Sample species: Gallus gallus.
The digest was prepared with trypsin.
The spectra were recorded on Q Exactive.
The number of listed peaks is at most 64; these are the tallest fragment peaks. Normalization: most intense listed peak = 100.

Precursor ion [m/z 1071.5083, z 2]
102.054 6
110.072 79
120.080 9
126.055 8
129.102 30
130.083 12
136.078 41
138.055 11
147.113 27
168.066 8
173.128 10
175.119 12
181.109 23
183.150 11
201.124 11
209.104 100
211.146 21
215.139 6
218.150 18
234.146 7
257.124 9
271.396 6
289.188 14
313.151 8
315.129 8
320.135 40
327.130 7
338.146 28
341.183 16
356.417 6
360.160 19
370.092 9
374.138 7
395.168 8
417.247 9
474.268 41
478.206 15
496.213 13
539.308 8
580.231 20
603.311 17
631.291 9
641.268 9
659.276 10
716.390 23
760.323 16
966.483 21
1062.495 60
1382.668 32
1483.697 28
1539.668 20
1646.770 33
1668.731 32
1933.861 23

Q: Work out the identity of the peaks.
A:
147.113,y1
218.150,y2
289.188,y3
417.247,y4
474.268,y5
603.311,y6
716.390,y7
966.483,y9
1382.668,y13
1646.770,y15
209.104,b2
338.146,b3
395.168,b4
496.213,b5
659.276,b6
760.323,b7
1539.668,b14
1668.731,b15
129.102,y1-H2O
201.124,y2-NH3
320.135,b3-H2O
478.206,b5-H2O
641.268,b6-H2O
181.109,a2
1062.495,precursor-H2O++
215.139,int. IT
257.124,int. GQA
315.129,int. EGQ
102.054,imm. E
110.072,imm. H
136.078,imm. Y

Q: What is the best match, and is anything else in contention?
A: HAEGTYTSDITSYLEGQAAK
Est. probability: 99%

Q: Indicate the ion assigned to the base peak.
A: Peak at m/z 209.104, assigned b2: the first 2 residues (HA), charge 1+.